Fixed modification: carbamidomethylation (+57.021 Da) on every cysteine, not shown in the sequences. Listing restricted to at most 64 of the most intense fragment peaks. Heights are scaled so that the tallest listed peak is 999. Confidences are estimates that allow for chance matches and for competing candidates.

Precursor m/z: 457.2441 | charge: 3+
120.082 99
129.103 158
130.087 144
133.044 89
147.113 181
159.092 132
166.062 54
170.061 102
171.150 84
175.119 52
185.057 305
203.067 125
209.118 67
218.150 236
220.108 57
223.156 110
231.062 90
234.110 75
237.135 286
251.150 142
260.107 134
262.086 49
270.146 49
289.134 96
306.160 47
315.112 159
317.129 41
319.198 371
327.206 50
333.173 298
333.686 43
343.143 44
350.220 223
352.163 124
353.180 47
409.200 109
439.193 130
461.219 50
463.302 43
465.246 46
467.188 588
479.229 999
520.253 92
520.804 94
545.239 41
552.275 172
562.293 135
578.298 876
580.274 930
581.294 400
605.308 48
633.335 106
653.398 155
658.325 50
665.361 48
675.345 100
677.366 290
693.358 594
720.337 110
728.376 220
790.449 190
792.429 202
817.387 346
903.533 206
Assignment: DDVHLLVVCTAK
Chance of being right: 99%
Close rivals: none close
Mods: only the fixed ones; Elemental formula: C59H100N16O19S; Precursor error: +2.4 ppm; Matched intensity: 68%; From protein: ATP synthase gamma chain (atpG, Q57B87); Position in protein: 75-86; Taxon: Brucella abortus
Annotation:
120.082 99 unassigned
129.103 158 y1-H2O
130.087 144 y1-NH3
133.044 89 C(cam) immonium
147.113 181 y1
159.092 132 unassigned
166.062 54 unassigned
170.061 102 unassigned
171.150 84 unassigned
175.119 52 unassigned
185.057 305 unassigned
203.067 125 a2
209.118 67 unassigned
218.150 236 y2
220.108 57 unassigned
223.156 110 internal-HL-CO
231.062 90 b2
234.110 75 unassigned
237.135 286 internal-VH
251.150 142 internal-HL
260.107 134 internal-VC
262.086 49 internal-CT
270.146 49 unassigned
289.134 96 unassigned
306.160 47 unassigned
315.112 159 unassigned
317.129 41 unassigned
319.198 371 y3
327.206 50 unassigned
333.173 298 unassigned
333.686 43 unassigned
343.143 44 unassigned
350.220 223 internal-VHL
352.163 124 internal-DVH
353.180 47 unassigned
409.200 109 unassigned
439.193 130 a4
461.219 50 y4-H2O
463.302 43 internal-VHLL
465.246 46 internal-DVHL
467.188 588 b4
479.229 999 y4
520.253 92 unassigned
520.804 94 y9(2+)
545.239 41 unassigned
552.275 172 a5
562.293 135 unassigned
578.298 876 y5
580.274 930 b5
581.294 400 unassigned
605.308 48 unassigned
633.335 106 unassigned
653.398 155 unassigned
658.325 50 unassigned
665.361 48 a6
675.345 100 b6-H2O
677.366 290 y6
693.358 594 b6
720.337 110 unassigned
728.376 220 unassigned
790.449 190 y7
792.429 202 b7
817.387 346 unassigned
903.533 206 y8

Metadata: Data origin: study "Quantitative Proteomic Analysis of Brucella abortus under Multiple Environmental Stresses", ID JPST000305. Species sampled: Brucella abortus. The sample: strain: 104-M; material: cells. Protein digestion was performed with trypsin. The instrument used was Q Exactive.